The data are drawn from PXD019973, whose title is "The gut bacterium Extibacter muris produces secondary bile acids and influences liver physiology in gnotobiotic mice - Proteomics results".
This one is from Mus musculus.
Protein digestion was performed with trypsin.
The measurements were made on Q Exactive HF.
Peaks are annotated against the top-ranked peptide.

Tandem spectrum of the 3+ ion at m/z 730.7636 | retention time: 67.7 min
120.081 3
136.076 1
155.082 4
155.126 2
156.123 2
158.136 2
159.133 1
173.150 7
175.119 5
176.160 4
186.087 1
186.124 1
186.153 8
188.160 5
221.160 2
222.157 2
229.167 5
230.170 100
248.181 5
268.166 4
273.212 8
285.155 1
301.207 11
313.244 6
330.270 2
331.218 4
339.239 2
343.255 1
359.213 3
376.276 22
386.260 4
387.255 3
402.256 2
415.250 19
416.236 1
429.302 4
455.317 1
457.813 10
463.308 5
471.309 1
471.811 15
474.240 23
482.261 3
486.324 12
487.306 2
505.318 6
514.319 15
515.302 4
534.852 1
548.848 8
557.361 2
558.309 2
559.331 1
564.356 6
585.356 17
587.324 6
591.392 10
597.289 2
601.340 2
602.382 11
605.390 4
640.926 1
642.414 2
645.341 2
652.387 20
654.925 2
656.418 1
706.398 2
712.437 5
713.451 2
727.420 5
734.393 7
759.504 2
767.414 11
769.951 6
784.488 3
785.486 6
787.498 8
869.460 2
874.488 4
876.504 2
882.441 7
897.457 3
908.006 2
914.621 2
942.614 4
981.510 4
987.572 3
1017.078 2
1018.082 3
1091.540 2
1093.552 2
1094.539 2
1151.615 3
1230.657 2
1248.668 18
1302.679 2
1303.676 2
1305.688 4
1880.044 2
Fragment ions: 230.170: whole tag; 376.276: y_1; 652.387: y_3; 415.250: b_2; 1248.668: y_9; 585.356: b_4; 514.319: b_3; 471.811: b_5^2; 486.324: a_3; 767.414: y_4; 301.207: b_1; 273.212: a_1; 548.848: b_7^2; 882.441: y_5; 769.951: b_11^2; 505.318: y_2; 712.437: b_10^2; 605.390: b_8^2; 942.614: b_5; 981.510: y_6; 268.166: PGL internal; 387.255: a_2; 482.261: PGLVD internal; 1151.615: y_8; 120.081: immonium F; 654.925: b_9^2; 642.414: NVAK(+229.16) internal; 597.289: PGLVDD internal; 914.621: a_5; 1230.657: y_9-18; 557.361: a_4; 487.306: y_2-18; 908.006: b_13^2; 285.155: NVA internal
Possible peptides:
1. (+229.16)-ANVAK(+229.16)PGLVDDFEK(+229.16), probability 0.99
Elemental formula: C91[13C]12H167N20[15N]3O28
Monoisotopic mass: 2189.2665 Da
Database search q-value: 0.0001
Neutral mass: 2189.269 Da
Order taken from the database: none
Further peaks fit a co-eluting peptide: (+229.16)-EDIFYTSK(+229.16), 2+, precursor 730.90. Ions: 463.308: y_2; 474.240: b_2; 564.356: y_3; 587.324: b_3; 727.420: y_4; 734.393: b_4; 874.488: y_5; 897.457: b_5; 987.572: y_6